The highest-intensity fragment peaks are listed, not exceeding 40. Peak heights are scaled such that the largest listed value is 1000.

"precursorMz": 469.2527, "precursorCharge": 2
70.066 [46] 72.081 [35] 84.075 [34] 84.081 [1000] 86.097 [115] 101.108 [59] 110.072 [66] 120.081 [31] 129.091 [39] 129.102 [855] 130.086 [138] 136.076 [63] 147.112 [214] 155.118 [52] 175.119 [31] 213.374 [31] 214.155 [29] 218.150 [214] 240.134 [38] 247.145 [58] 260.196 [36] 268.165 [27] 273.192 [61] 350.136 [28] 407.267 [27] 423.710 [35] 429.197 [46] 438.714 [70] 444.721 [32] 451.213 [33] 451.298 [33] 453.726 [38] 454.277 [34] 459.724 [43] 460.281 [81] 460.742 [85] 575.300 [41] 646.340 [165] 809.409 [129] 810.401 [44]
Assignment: KYADLEAK
Probability: 99%
Mods: none | Elemental formula: C42H68N10O14 | Matched intensity: 76% | Backbone bonds with an ion: 6 of 7 | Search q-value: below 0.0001
Peak labels: 84.081 = imm. K-17 | 86.097 = imm. L/I | 101.108 = a1 | 129.102 = y1-18 | 130.086 = y1-17 | 136.076 = imm. Y | 147.112 = y1 | 218.150 = y2 | 350.136 = int. YAD | 429.197 = int. ADLE | 460.281 = y4 | 460.742 = precursor-17(2+) | 575.300 = y5 | 646.340 = y6 | 809.409 = y7

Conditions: Source organism: Maribacter sp. MAR_2009_72. Experimental condition: strain: MAR_2009_72 (DSM 29384); material: cells; medium: HaHa_100V with 0.3 g/L casamino acids; treatment: galactose; dose: 2 g/L; time: harvest at OD600 0.25. Digest: trypsin. For these measurements the instrument was Q Exactive HF and fragmentation was done by HCD.